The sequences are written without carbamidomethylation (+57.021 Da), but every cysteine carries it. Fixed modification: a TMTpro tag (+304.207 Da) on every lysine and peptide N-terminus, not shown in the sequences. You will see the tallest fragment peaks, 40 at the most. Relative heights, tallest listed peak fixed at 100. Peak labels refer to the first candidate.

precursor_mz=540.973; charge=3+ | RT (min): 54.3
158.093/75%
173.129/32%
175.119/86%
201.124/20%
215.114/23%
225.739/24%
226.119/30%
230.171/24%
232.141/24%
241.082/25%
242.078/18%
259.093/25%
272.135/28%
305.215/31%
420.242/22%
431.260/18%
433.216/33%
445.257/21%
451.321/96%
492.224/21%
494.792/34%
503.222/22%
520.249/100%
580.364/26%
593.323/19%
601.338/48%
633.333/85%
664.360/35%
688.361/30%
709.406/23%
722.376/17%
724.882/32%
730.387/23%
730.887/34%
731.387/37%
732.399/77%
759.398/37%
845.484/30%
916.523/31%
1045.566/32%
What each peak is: 158.093 y1-NH3, 173.129 int IS-CO, 175.119 y1, 201.124 int IS, 215.114 y2-NH3, 232.141 y2, 272.135 y3-NH3, 305.215 tag ion, 420.242 b1, 433.216 y5, 445.257 b5^2, 494.792 b6^2, 503.222 y6-NH3, 520.249 y6, 601.338 y12^2, 633.333 y7, 688.361 b3-NH3, 732.399 y8, 759.398 b4-NH3, 845.484 y9, 916.523 y10, 1045.566 y11
Interpretation: DREALVISGSGGR
Probability correct: 0.99
Molecular formula: C61[13C]7H118N20[15N]2O23 | Monoisotopic mass: 1619.8916 Da | Explained intensity: 64% | Bonds covered: 10 of 12 | Residues whose order the peaks leave open: G9-G11

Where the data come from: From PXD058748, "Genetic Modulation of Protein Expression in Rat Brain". The analysed material came from Rattus norvegicus. Sample conditions: material: whole brain. Peptides were produced with trypsin as the protease. Instrument used: Orbitrap Fusion. Fragmentation used: HCD.